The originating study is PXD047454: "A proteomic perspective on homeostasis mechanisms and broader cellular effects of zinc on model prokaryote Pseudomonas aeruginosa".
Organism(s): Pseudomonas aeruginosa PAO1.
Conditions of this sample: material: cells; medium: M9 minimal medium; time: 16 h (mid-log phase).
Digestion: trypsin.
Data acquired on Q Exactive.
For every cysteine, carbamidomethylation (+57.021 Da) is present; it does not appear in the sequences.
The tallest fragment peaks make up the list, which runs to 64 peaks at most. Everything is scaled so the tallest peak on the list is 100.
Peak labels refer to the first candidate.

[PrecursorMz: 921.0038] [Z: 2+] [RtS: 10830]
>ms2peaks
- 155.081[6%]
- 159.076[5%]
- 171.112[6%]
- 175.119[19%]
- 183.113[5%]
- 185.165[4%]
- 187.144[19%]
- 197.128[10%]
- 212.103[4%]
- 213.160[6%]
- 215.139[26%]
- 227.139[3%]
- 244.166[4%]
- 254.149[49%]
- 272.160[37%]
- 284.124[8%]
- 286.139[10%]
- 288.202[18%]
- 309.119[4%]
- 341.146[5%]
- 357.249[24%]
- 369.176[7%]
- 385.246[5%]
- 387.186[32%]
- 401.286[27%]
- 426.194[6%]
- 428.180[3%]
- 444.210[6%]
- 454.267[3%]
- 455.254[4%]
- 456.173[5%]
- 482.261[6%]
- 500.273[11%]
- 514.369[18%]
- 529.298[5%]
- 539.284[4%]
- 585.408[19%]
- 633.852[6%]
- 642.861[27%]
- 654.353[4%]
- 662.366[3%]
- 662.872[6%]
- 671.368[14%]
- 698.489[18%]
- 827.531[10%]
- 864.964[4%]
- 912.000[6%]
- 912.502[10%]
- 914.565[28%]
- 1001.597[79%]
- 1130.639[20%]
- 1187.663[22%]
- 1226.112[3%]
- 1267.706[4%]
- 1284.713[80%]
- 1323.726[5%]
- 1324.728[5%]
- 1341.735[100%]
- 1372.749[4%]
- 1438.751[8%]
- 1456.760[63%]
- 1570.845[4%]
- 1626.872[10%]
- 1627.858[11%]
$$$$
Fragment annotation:
m/z 175.119: y1 +R
m/z 288.202: y2 +L
m/z 401.286: y3 +L
m/z 514.369: y4 +L
m/z 585.408: y5 +A
m/z 698.489: y6 +L
m/z 827.531: y7 +E
m/z 914.565: y8 +S
m/z 1001.597: y9 +S
m/z 1130.639: y10 +E
m/z 1187.663: y11 +G
m/z 1284.713: y12 +P
m/z 642.861: y12(2+)
m/z 1341.735: y13 +G
m/z 671.368: y13(2+)
m/z 1456.760: y14 +D
m/z 1626.872: y16 +GL
m/z 215.139: b2 +IT
m/z 272.160: b3 +G
m/z 385.246: b4 +L
m/z 500.273: b5 +D
m/z 633.852: y12-H2O(2+)
m/z 1323.726: y13-H2O
m/z 662.366: y13-H2O(2+)
m/z 1438.751: y14-H2O
m/z 197.128: b2-H2O
m/z 254.149: b3-H2O
m/z 482.261: b5-H2O
m/z 539.284: b6-H2O
m/z 187.144: a2
m/z 244.166: a3
m/z 357.249: a4
m/z 912.000: p-H2O(2+)
m/z 155.081: int GP
m/z 159.076: int TG
m/z 171.112: int GL
m/z 212.103: int GPG
m/z 284.124: int PGE
m/z 286.139: int GLD
m/z 341.146: int GPGE
m/z 387.186: int TGLD
m/z 662.872: y13-H2O(2+) isotope
m/z 912.502: p-H2O(2+) isotope
m/z 1324.728: y13-H2O isotope
Rank 1: ITGLDGPGESSELALLLR, confident, 99%
PTMs: none
Monoisotopic mass: 1839.9942 Da
Precursor mass error: -0.6 ppm
Species: Pseudomonas aeruginosa
Precursor neutral mass: 1839.993 Da